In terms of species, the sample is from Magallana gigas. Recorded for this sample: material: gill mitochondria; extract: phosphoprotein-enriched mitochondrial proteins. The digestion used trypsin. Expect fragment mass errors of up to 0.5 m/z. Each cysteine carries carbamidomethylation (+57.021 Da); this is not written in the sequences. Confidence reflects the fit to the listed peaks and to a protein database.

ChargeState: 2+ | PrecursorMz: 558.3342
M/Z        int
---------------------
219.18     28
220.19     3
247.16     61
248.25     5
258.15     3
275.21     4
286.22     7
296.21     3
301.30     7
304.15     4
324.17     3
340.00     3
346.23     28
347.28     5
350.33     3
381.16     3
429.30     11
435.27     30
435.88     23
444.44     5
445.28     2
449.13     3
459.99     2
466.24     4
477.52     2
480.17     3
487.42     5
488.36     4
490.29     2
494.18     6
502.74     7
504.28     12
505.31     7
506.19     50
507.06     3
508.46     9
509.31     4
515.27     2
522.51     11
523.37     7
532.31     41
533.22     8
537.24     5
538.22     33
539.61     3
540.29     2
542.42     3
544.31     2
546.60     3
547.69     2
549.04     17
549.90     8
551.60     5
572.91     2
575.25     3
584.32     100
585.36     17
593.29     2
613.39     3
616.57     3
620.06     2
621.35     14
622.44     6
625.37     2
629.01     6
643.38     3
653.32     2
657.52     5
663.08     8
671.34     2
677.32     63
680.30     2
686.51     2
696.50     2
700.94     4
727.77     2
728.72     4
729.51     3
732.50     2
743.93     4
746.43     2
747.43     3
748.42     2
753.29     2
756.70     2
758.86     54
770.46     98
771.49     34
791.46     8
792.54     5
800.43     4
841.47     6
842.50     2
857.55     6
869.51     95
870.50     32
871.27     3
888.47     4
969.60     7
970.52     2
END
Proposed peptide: VFVWPVIQK
Probability correct: 99%
Next best: n/a
Formula: C57H86N12O11; Calculated mass: 1114.6539 Da; Bonds covered: 6 of 8; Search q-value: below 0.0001; Residues the ladder does not order: V1-F2, V6-I7
Matched peaks:
219.18 a2
247.16 b2
258.15 y2-NH3
275.21 y2
346.23 b3
435.27 y7++
487.42 y4
504.28 a4
532.31 b4
533.22 b4 M+1
584.32 y5
585.36 y5 M+1
770.46 y6
771.49 y6 M+1
841.47 b7
842.50 b7 M+1
869.51 y7
870.50 y7 M+1
969.60 b8
970.52 b8 M+1